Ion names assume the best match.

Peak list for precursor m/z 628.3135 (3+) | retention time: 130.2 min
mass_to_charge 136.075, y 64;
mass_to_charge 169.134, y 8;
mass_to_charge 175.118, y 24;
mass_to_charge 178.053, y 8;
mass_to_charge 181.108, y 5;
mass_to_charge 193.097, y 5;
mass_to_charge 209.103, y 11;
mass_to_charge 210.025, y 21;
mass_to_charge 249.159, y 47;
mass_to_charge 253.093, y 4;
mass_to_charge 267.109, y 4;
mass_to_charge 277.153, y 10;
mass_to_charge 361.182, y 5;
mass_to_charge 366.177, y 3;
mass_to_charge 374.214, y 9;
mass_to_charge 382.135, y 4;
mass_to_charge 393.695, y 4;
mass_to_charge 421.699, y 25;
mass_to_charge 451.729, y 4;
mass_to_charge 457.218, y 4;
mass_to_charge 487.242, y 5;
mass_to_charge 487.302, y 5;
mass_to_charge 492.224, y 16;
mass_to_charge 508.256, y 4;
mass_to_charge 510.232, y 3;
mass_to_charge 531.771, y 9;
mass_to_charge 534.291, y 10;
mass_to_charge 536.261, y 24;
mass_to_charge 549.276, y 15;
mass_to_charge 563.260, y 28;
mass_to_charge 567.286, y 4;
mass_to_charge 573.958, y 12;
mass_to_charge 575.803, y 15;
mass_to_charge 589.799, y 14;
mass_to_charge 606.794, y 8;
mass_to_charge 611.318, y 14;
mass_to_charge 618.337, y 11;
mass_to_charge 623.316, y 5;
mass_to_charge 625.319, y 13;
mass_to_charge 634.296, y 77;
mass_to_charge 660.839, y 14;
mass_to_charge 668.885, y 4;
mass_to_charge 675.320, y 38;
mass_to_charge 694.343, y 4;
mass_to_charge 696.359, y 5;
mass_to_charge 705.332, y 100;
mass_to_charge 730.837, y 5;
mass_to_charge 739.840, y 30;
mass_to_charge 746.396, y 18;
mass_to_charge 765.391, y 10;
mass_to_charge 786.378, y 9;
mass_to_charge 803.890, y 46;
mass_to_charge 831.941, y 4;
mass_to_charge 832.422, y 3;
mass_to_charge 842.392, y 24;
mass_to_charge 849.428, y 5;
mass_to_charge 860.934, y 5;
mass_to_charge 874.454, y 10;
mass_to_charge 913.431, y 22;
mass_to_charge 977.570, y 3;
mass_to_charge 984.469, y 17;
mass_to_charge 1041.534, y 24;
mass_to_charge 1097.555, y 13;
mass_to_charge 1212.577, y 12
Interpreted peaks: [(175.118, "y1"), (361.182, "y3"), (492.224, "y4"), (563.260, "y5"), (634.296, "y6"), (705.332, "y7"), (842.392, "y8"), (421.699, "y8 2+"), (913.431, "y9"), (457.218, "y9 2+"), (984.469, "y10"), (1097.555, "y11"), (549.276, "y11 2+"), (1212.577, "y12"), (606.794, "y12 2+"), (675.320, "y13 2+"), (739.840, "y14 2+"), (803.890, "y15 2+"), (536.261, "y15 3+"), (573.958, "y16 3+"), (277.153, "b2"), (534.291, "b4"), (786.378, "b6"), (393.695, "b6 2+"), (1041.534, "b9"), (589.799, "b10 2+"), (625.319, "b11 2+"), (660.839, "b12 2+"), (696.359, "b13 2+"), (730.837, "y14-H2O 2+"), (249.159, "a2"), (181.108, "internal-AH-CO"), (209.103, "internal-AH"), (253.093, "internal-HD"), (267.109, "internal-EH"), (366.177, "internal-HDL"), (382.135, "internal-EHD"), (510.232, "internal-KEHD"), (136.075, "imm. Y")]
Best hit: YLKEHDLAAHAAAMGER
Conf.: 0.99
Alternatives: none close
Mods: none
Chemical formula: C81H127N25O25S
Calculated monoisotopic mass: 1881.9156 Da
Error: +1.6 ppm
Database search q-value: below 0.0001
Taxon: Pseudomonas aeruginosa
Measured neutral mass: 1881.919 Da
Order not fixed by the main ion series: G15-E16
Another precursor seems to contribute: LVHADKLTVPVYAQVQQMLAQR (4+), giving y3 374.214, y5 618.337, y6 746.396, y7 874.454, b9 977.570

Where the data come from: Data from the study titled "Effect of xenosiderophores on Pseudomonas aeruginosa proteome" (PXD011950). Material from Pseudomonas aeruginosa PAO1 was analysed. The study asks how Pseudomonas aeruginosa changes its proteome when it senses siderophores made by other microbes (xenosiderophores). PAO1 was grown under iron starvation with or without different xenosiderophores, and cell lysates were analysed by shotgun proteomics in biological triplicates. Sample details: strain: PAO1; material: cell lysate; medium: iron-starvation medium. The protease used was trypsin. The peptides were measured on Q Exactive.